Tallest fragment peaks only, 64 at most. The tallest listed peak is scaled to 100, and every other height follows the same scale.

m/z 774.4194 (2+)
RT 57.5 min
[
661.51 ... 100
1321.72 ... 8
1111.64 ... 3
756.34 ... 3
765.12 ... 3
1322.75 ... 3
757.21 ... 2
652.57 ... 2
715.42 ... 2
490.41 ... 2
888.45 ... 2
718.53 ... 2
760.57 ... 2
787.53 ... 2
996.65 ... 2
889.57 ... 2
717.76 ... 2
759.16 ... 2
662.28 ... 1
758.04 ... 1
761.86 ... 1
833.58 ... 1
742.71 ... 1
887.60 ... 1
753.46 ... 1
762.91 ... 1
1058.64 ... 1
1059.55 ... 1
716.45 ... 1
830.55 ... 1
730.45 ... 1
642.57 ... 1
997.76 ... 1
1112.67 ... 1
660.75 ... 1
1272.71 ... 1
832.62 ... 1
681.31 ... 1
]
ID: ILPIDYDEVTITR (0.99)
Mods: none
Chemical formula: C70H114N16O23
Monoisotopic mass: 1546.8243 Da
Intensity explained: 73%
Bond coverage: 4 of 12
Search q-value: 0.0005
Measured neutral mass: 1546.824 Da
Stretches of unproven order: P3-I4, D5-Y6, D7-V9, T10-R13
Ion assignments:
  490.41 y4
  652.57 y11-H2O²⁺
  661.51 y11²⁺
  715.42 b6
  716.45 b6 isotope
  1111.64 y9
  1112.67 y9 isotope
  1321.72 y11
  1322.75 y11 isotope

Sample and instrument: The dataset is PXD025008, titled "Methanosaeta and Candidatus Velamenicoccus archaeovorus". Sample conditions: run type: fraction series; organism: Methanosaeta and Candidatus Velamenicoccus archaeovorus (enrichment culture); material: cells; medium: methanogenic medium with limonene as carbon source; fraction: gel slice 02. Enzyme used for proteolysis: trypsin. Note that the data were acquired on LTQ Orbitrap Velos with CID fragmentation. Fragments were measured at unit resolution, so match them within 0.5 m/z.